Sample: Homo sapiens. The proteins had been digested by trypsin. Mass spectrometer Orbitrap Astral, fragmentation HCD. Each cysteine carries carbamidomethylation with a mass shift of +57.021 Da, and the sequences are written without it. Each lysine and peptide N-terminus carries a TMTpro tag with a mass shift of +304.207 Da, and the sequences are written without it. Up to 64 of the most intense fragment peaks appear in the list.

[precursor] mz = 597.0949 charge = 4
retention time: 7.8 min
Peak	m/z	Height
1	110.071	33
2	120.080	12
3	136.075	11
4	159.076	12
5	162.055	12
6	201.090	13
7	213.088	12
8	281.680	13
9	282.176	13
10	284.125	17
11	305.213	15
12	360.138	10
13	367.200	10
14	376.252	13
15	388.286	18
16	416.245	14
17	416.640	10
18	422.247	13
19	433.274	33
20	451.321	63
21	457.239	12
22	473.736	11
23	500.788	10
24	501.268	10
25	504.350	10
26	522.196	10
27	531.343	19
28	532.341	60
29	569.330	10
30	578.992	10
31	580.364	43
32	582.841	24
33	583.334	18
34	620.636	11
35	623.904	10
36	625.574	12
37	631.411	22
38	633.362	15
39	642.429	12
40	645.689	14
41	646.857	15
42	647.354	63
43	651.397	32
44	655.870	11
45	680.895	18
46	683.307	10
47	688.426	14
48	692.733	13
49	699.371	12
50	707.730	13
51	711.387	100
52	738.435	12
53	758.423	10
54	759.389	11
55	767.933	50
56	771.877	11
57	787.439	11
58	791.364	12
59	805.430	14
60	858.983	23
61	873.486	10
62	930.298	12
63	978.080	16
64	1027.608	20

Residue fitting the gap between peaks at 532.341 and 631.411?
Between the peaks lies a gap of 99.070, matching valine (V), for which the residue mass is 99.068.

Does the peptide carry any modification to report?
No, there is none to report.

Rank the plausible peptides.
AGVVGPELHEQLLSAEK (prob. 0.99)

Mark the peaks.
110.071: immonium H; 159.076: int SA; 201.090: int AE; 281.680: y2-H2O++; 282.176: y2-NH3++; 284.125: int GPE; 305.213: intact tag; 376.252: b1; 433.274: b2; 451.321: y1; 504.350: a3; 532.341: b3; 580.364: y2; 582.841: b9++; 631.411: b4; 647.354: b10++; 651.397: y3; 688.426: b5; 711.387: b11++; 738.435: y4; 767.933: b12++; 858.983: b14-H2O++; 1027.608: b8

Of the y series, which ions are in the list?
y1, y2, y3 and y4.

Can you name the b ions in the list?
b1, b2, b3, b4, b5, b8, b9, b10, b11 and b12.

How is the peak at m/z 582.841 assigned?
The peak at m/z 582.841 is the ion b9++, which here means the first 9 residues (AGVVGPELH), charge 2+.